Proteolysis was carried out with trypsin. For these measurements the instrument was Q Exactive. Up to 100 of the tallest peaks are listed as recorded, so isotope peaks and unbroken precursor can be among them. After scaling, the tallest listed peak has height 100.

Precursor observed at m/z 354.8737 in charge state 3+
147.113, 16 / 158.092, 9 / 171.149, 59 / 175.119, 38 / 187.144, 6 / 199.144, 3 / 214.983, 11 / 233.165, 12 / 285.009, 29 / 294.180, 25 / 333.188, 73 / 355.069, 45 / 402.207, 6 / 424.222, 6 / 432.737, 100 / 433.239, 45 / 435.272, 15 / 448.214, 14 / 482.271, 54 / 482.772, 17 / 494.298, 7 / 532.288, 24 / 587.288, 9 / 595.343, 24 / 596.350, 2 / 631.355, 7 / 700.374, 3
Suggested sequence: VVFLRN[Deamidated]TGR - high, 98%
Calculated monoisotopic mass: 1061.5982 Da | Mass error: +1.0 ppm | Intensity explained: 69% | Observed mass: 1061.599 Da | Stretches of unproven order: F3-R5, T7-G8
Peak identities: 158.092: y1-NH3, 171.149: a2, 175.119: y1, 199.144: b2, 333.188: y3, 424.222: y7-NH3(2+), 432.737: y7(2+), 433.239: y7(2+) iso1, 448.214: y4, 482.271: y8(2+), 482.772: y8(2+) iso1, 532.288: internal FLRN[Deamidated], 587.288: y5-NH3, 700.374: y6-NH3